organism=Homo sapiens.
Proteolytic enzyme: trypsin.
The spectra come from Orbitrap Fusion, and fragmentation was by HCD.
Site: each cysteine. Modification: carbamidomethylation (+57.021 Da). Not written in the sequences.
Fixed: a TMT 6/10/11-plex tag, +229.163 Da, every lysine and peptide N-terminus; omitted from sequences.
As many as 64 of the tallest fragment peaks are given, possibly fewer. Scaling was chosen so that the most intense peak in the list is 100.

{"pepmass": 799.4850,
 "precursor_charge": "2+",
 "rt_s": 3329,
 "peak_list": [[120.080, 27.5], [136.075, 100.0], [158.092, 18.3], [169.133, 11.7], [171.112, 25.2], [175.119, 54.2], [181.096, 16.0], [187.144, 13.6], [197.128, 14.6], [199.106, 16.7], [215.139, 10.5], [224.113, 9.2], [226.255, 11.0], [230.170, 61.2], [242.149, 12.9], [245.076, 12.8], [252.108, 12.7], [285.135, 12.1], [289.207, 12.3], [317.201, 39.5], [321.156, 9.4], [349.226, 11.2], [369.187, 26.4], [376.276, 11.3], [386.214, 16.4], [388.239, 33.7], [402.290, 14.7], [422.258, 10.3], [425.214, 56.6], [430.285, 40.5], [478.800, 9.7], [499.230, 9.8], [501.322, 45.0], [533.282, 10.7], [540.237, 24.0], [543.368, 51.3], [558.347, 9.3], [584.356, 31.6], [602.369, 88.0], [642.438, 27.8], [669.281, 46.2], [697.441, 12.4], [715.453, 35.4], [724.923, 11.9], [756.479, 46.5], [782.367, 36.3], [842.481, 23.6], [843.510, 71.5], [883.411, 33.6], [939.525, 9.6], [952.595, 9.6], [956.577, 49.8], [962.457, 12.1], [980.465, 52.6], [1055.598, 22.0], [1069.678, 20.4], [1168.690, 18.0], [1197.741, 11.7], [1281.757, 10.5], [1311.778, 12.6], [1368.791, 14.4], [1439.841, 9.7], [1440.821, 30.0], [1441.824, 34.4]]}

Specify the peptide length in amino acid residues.
12 residues long.

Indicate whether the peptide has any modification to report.
None.

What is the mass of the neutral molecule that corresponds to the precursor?
The m/z less the proton mass (1.00728), all multiplied by 2, is 1596.955 Da.

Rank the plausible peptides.
SLLVNPVLFPNR
Probability correct: 0.99

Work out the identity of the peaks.
| m/z | ion |
|---|---|
| 175.12 | y1 |
| 386.21 | y3 |
| 533.28 | y4 |
| 842.48 | y7 |
| 1055.60 | y9 |
| 1168.69 | y10 |
| 1281.76 | y11 |
| 317.20 | b1 |
| 430.29 | b2 |
| 543.37 | b3 |
| 642.44 | b4 |
| 756.48 | b5 |
| 952.60 | b7 |
| 158.09 | y1-NH3 |
| 369.19 | y3-NH3 |
| 289.21 | a1 |
| 402.29 | a2 |
| 120.08 | imm. F |
| 230.17 | intact tag |

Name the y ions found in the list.
y1, y3, y4, y7, y9, y10 and y11.

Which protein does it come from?
Transmembrane protein 70, mitochondrial (TMEM70, Q9BUB7), residues 218 to 229.